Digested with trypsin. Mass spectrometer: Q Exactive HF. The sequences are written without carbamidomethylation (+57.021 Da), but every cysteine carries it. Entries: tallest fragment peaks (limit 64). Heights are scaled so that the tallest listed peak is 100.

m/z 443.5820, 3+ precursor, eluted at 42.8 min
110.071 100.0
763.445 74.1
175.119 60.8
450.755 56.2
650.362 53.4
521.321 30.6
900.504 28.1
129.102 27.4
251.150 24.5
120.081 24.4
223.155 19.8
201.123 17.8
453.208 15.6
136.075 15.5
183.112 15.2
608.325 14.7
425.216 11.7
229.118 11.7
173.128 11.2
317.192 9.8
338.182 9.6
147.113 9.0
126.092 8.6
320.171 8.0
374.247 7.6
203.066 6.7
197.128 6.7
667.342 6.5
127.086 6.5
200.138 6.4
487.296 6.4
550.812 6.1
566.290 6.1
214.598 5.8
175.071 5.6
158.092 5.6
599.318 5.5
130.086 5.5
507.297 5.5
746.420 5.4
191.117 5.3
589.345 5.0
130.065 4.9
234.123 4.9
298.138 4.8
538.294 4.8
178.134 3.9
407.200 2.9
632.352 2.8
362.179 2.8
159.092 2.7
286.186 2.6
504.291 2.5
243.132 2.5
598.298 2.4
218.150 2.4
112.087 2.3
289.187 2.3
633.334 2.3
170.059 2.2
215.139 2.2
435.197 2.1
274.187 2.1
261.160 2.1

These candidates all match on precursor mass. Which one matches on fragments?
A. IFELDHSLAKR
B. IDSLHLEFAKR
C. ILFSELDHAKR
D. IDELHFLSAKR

Choose B, IDSLHLEFAKR. The b and y ions that match come to 4 for A, 13 for B, 3 for C and 5 for D.

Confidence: near certain, 99%
Fragment ions: imm. H 110.071, imm. R-NH3 112.087, imm. F 120.081, y1-NH3 158.092, int(DS-CO) 175.071, y1 175.119, int(AK) 200.138, a2 201.123, int(DS) 203.066, int(LE-CO) 215.139, int(LH-CO) 223.155, b2 229.118, int(LE) 243.132, int(LH) 251.150, y4^2 261.160, y2-NH3 286.186, b3-H2O 298.138, int(SLH-H2O) 320.171, int(SLH) 338.182, y3 374.247, y7^2 450.755, int(DSLH) 453.208, y4-NH3 504.291, y8^2 507.297, y4 521.321, a5 538.294, y9^2 550.812, b5 566.290, y10-H2O^2 599.318, y10^2 608.325, y5-H2O 632.352, y5-NH3 633.334, y5 650.362, y6-NH3 746.420, y6 763.445, y7 900.504